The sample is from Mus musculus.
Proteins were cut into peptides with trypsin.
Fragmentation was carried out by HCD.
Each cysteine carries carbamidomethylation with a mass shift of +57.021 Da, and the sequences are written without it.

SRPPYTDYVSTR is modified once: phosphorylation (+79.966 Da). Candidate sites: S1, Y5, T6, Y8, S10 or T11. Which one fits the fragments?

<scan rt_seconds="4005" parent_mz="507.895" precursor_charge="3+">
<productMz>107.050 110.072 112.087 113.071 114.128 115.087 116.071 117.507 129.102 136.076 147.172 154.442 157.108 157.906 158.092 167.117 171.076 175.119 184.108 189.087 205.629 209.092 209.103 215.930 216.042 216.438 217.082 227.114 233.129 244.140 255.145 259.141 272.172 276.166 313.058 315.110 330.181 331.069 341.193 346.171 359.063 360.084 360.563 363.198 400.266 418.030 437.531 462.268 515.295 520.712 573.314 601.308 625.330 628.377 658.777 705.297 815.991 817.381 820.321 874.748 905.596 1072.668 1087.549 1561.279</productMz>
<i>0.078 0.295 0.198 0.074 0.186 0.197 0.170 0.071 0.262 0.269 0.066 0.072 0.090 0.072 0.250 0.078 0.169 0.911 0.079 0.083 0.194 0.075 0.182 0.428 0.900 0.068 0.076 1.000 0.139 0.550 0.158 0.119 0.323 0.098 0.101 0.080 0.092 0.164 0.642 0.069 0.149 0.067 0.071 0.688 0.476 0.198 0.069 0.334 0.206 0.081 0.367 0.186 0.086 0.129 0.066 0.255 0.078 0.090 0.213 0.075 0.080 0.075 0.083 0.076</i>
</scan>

Evidence: y5 at 705.297, b7 at 817.381 and y6 at 820.321. Fits Y8. Does not fit T6. Putting the modification on Y8 matches y3 at 363.198 and y4 at 462.268; putting it on S10 does not. Y8 fits b5 at 601.308, y5 at 705.297 and y6 at 820.321; the alternative, Y5, fails to. Site = Y8; peptide = SRPPYTDY[Phospho]VSTR.

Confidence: 0.98
Peak identities: 227.114 (b2-NH3); 175.119 (y1); 216.042 (immonium Y(ph)); 363.198 (y3); 341.193 (b3); 244.140 (b2); 573.314 (a5); 462.268 (y4); 136.076 (immonium Y); 705.297 (y5); 158.092 (y1-NH3); 820.321 (y6); 112.087 (immonium R-NH3); 601.308 (b5); 171.076 (ST-H2O internal); 331.069 (DY[Phospho]-CO internal); 359.063 (DY[Phospho] internal); 259.141 (y2-NH3); 276.166 (y2); 817.381 (b7); 157.108 (y1-H2O); 189.087 (ST internal); 217.082 (TD internal); 346.171 (y3-NH3)